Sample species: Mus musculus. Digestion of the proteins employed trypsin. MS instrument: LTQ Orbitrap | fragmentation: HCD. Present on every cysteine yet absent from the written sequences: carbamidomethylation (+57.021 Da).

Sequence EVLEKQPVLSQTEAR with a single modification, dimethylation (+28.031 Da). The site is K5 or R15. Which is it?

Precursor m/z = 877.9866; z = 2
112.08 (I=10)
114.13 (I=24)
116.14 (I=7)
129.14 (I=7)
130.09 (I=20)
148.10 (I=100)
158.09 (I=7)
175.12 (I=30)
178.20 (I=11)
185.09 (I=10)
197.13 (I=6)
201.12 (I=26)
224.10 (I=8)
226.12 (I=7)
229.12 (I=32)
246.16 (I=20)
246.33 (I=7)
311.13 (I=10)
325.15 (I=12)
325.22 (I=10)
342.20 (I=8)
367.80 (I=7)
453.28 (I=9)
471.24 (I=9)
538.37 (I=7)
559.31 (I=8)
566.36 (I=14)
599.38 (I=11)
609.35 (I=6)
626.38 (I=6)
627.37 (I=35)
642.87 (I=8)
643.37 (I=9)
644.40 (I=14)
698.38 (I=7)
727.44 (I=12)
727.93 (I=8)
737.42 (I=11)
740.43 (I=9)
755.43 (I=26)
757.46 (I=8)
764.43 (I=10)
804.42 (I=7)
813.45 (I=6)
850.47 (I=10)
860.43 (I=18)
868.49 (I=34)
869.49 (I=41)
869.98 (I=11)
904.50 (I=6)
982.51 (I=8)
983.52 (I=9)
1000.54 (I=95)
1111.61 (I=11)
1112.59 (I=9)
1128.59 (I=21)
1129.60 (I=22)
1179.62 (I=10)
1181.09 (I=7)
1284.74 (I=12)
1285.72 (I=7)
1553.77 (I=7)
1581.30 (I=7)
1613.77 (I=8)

The site of modification is K5; the peptide is EVLEK(me2)QPVLSQTEAR. It is K5, and not R15, that fits y1 at 175.12, b5 at 627.37 and y9 at 1000.54.

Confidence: 90%
Peak assignments: 175.12 = y1 +R, 246.16 = y2 +A, 804.42 = y7, 1000.54 = y9 +PV, 1128.59 = y10 +Q, 1284.74 = y11 +K(me2), 642.87 = y11^2+, 813.45 = y14^2+ +VLE, 229.12 = b2 +EV, 342.20 = b3 +L, 471.24 = b4 +E, 627.37 = b5 +K(me2), 755.43 = b6 +Q, 158.09 = y1-NH3, 982.51 = y9-H2O, 983.52 = y9-NH3, 698.38 = y12-H2O^2+, 609.35 = b5-H2O, 737.42 = b6-H2O, 201.12 = a2, 599.38 = a5, 727.44 = a6, 869.49 = precursor-NH3^2+, 197.13 = int. PV, 226.12 = int. QP, 643.37 = y11^2+ M+1, 1129.60 = y10 M+1